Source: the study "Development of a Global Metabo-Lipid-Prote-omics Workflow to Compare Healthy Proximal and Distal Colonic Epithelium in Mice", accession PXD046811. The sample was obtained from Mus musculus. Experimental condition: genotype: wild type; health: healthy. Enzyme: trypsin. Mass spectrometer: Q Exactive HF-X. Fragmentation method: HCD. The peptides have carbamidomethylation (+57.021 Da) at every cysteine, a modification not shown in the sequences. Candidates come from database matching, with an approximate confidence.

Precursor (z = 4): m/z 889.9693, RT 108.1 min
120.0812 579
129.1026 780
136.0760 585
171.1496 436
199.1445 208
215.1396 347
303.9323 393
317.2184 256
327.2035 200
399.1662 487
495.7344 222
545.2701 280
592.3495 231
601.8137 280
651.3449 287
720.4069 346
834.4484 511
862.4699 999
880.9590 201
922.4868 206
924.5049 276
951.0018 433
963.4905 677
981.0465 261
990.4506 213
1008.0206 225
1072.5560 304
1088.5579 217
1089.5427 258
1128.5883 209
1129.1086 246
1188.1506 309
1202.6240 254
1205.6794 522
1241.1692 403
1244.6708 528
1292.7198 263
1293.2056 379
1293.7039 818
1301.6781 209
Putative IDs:
* KSDFNGLNNVLVIELGGNPLKNSGIENGAFQGLK | 90%
Elemental formula: C157H254N44O50
Precursor mass error: -5.7 ppm
Explained intensity: 46%
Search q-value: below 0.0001
From protein: Decorin (Dcn, P28654)
Taxon: Mus musculus
What each peak is: y(3) at 317.2184; y(5) at 592.3495; y(7) at 720.4069; y(8) at 834.4484; y(9) at 963.4905; y(18)^2 at 922.4868; y(19)^2 at 951.0018; y(22)^2 at 1128.5883; b(9) at 990.4506; b(9)^2 at 495.7344; b(10) at 1089.5427; b(10)^2 at 545.2701; b(11) at 1202.6240; b(11)^2 at 601.8137; b(12) at 1301.6781; b(12)^2 at 651.3449; b(24)^2 at 1241.1692; y(1)-H2O at 129.1026; internal NVL at 327.2035; imm F at 120.0812